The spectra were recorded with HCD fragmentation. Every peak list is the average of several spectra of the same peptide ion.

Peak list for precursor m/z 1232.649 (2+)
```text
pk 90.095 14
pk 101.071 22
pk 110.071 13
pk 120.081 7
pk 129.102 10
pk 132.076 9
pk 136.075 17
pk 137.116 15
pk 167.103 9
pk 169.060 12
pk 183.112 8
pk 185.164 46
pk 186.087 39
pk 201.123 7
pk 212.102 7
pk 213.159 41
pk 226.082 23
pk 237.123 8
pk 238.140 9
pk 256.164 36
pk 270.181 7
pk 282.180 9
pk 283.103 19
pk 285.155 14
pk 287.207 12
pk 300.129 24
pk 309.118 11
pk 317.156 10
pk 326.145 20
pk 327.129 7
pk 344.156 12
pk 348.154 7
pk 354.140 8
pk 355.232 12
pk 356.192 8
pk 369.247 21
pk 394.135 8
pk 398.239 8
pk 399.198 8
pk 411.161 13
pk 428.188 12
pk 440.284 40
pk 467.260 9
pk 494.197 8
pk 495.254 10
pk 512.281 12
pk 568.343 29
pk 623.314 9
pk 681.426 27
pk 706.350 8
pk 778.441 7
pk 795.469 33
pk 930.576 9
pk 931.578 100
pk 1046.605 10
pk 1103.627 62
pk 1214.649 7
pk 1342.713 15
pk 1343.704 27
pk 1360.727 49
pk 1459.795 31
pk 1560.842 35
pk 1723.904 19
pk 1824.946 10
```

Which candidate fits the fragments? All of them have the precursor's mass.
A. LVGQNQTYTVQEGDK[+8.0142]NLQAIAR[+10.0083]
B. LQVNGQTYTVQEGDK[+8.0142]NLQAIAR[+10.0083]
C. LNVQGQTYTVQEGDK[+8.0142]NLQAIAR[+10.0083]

Answer: A
How many b and y ions match? 18 for A, 15 for B and 15 for C.

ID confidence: very high
Fragment assignments: 256.164 is y2, 369.247 is y3, 440.284 is y4, 568.343 is y5, 681.426 is y6, 795.469 is y7, 931.578 is y8, 1046.605 is y9, 1103.627 is y10, 1360.727 is y12, 1459.795 is y13, 1560.842 is y14, 1723.904 is y15, 1824.946 is y16, 213.159 is b2, 270.181 is b3, 398.239 is b4, 512.281 is b5, 778.441 is y7-NH3, 1342.713 is y12-H2O, 495.254 is b5-NH3, 623.314 is b6-NH3, 185.164 is a2, 183.112 is int. TV-H2O, 186.087 is int. GQ, 201.123 is int. TV, 285.155 is int. VGQ, 300.129 is int. GQN, 326.145 is int. NQT-H2O, 344.156 is int. NQT, 356.192 is int. NLQ, 399.198 is int. VGQN, 428.188 is int. GQNQ, 101.071 is imm(Q), 136.075 is imm(Y)